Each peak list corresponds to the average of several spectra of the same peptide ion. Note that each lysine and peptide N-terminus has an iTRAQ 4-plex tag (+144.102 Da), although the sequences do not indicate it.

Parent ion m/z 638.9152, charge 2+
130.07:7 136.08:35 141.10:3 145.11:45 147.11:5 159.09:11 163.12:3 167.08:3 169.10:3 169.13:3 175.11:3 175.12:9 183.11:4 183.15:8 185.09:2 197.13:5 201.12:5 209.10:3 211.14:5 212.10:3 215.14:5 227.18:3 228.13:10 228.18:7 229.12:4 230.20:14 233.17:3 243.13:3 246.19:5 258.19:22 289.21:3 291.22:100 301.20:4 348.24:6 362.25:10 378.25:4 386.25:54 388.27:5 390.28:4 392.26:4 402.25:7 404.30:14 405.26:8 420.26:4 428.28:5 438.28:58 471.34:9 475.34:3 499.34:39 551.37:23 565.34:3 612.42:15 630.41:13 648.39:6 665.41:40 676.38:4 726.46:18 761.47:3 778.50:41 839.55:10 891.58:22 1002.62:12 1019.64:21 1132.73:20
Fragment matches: 291.22 (y1), 438.28 (y2), 551.37 (y3), 665.41 (y4), 778.50 (y5), 891.58 (y6), 1019.64 (y7), 258.19 (b1), 386.25 (b2), 499.34 (b3), 612.42 (b4), 726.46 (b5), 839.55 (b6), 648.39 (y4-NH3), 761.47 (y5-NH3), 1002.62 (y7-NH3), 230.20 (a1), 471.34 (a3), 630.41 (prec-NH3²⁺), 227.18 (internal IL), 228.13 (internal LN), 145.11 (whole tag)
Leading candidate: IQILNLFK (confidence 99%)
Modified residues: only the fixed ones; Formula: C56[13C]6H105N13[15N]2O13; Calculated mass: 1275.8158 Da; Explained intensity: 70%

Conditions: Organism: Plasmodium falciparum. Fragmentation = HCD.